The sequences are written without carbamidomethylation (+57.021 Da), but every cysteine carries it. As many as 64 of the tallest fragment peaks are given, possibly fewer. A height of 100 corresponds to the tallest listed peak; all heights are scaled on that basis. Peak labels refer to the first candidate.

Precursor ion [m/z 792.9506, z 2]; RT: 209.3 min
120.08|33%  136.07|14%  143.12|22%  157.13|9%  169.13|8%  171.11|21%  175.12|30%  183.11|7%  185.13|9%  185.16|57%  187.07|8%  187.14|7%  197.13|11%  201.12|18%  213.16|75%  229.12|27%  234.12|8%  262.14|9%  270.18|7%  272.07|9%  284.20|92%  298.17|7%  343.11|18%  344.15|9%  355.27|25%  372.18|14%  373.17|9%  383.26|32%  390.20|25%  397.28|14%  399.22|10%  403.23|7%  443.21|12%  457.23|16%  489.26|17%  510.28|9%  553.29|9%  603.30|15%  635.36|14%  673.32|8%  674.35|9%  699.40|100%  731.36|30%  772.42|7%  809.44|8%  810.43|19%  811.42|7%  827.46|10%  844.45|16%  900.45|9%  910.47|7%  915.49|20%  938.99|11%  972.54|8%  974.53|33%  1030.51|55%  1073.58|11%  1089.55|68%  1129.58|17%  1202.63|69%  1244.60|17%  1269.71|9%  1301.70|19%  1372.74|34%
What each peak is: y2 +DK at 262.14, y3 +Q at 390.20, y4 +V at 489.26, y6 +PL at 699.40, y7 +Q at 827.46, y8 +F at 974.53, y9 +D at 1089.55, y10 +L at 1202.63, y11 +V at 1301.70, y12 +A at 1372.74, b2 +LV at 213.16, b3 +A at 284.20, b4 +V at 383.26, y3-H2O at 372.18, y3-NH3 at 373.17, y7-H2O at 809.44, y7-NH3 at 810.43, a2 at 185.16, a4 at 355.27, internal-VA-CO at 143.12, internal-VA at 171.11, internal-VAV at 270.18, internal-AVLD at 399.22, internal-PLVQD at 553.29, imm(F) at 120.08
Hits:
1. LVAVLDFQPLVQDK	0.99
Modified residues: none
Calculated mass: 1583.8923 Da
Precursor error: -3.6 ppm
Intensity explained: 61%
Backbone bonds with an ion: 10 of 13
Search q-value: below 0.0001
Measured neutral mass: 1583.887 Da
Stretches of unproven order: L1-V2, P9-L10, D13-K14
Probably co-isolated: LDLDVDAIQAELDR, 2+, precursor 793.40. Ions: y1 at 175.12, b2 at 229.12, y3 at 403.23, b4 at 457.23, y5 at 603.30, y6 at 731.36, y7 at 844.45, y8 at 915.49, y9 at 1030.51, y10 at 1129.58, y11 at 1244.60

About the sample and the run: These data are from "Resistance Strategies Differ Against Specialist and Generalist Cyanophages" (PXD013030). Experimental condition: organism: Synechococcus; treatment: cyanophage infection. Digested with trypsin. The mass spectrometer used was Q Exactive, with HCD as the fragmentation method.